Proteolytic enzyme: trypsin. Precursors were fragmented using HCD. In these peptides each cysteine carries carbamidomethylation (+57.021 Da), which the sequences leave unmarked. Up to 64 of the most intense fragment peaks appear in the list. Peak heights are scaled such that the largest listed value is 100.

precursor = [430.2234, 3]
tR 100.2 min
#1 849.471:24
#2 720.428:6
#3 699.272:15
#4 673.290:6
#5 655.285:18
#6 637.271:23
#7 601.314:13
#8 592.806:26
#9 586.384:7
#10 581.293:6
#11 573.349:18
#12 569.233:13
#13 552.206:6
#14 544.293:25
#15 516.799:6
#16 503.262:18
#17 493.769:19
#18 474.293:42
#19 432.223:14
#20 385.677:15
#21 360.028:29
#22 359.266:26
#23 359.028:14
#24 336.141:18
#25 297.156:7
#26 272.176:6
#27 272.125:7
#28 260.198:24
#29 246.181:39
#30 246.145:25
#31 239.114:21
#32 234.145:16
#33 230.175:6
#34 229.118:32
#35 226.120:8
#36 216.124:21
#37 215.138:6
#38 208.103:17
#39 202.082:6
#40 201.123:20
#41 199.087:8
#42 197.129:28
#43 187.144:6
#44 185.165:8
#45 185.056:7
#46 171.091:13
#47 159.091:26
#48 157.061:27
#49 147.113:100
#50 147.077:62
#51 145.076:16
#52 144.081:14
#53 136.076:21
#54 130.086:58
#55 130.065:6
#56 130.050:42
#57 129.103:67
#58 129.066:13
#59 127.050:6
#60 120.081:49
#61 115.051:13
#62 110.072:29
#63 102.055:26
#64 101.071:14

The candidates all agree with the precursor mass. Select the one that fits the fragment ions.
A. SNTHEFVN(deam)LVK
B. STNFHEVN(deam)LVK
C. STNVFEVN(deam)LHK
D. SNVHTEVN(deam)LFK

A fits best. Matched ions (b and y): 11 for A, 6 for B, 3 for C and 4 for D.

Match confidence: 0.99
Peak annotations: 147.113 y(1)+; 246.181 y(2)+; 359.266 y(3)+; 474.293 y(4)+; 720.428 y(6)+; 849.471 y(7)+; 493.769 y(8)++; 544.293 y(9)++; 601.314 y(10)++; 202.082 b(2)+; 569.233 b(5)+; 129.103 y(1)-H2O+; 130.086 y(1)-NH3+; 592.806 y(10)-NH3++; 185.056 b(2)-NH3+; 552.206 b(5)-NH3+; 699.272 b(6)-NH3+; 102.055 E immonium; 110.072 H immonium; 120.081 F immonium